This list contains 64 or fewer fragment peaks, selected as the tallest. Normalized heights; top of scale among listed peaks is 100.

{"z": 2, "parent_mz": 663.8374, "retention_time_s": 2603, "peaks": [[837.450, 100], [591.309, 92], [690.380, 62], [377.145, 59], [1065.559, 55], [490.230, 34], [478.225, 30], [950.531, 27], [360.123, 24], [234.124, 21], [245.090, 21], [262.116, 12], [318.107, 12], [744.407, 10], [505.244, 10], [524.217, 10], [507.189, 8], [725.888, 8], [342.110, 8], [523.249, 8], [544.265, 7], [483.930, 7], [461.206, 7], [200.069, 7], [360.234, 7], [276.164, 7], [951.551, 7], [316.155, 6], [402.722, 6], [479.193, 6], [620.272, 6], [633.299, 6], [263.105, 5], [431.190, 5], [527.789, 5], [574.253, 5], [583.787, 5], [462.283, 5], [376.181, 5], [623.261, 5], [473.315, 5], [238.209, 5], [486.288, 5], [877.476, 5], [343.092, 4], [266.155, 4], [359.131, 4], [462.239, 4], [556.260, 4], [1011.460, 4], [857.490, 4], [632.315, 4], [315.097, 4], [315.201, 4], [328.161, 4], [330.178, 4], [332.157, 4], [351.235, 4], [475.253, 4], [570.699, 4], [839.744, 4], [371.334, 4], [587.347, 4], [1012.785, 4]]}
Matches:
* NFDIFVISDTR (prob. 0.99)
Elemental formula: C60H91N15O19
Theoretical neutral mass: 1325.6616 Da
Explained intensity: 69%
Cleavages seen: 7 of 10
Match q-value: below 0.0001
Protein: Glucans biosynthesis glucosyltransferase H (opgH, B8GX72)
Organism: Caulobacter vibrioides
Stretches of unproven order: N1-F2, S8-D9, T10-R11
Annotation: [(276.164, "y(2)"), (478.225, "y(4)"), (591.309, "y(5)"), (690.380, "y(6)"), (837.450, "y(7)"), (950.531, "y(8)"), (1065.559, "y(9)"), (262.116, "b(2)"), (377.145, "b(3)"), (490.230, "b(4)"), (461.206, "y(4)-NH3"), (245.090, "b(2)-NH3"), (359.131, "b(3)-H2O"), (360.123, "b(3)-NH3"), (620.272, "b(5)-NH3"), (234.124, "a(2)"), (263.105, "int(FD)"), (473.315, "int(IFVI)"), (475.253, "int(DIFV)")]

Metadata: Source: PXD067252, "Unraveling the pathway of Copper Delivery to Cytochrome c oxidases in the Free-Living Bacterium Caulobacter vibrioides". organism=Caulobacter vibrioides NA1000. Conditions of this sample: strain: NA1000; material: whole cells. Digest: trypsin. Spectra from timsTOF Pro.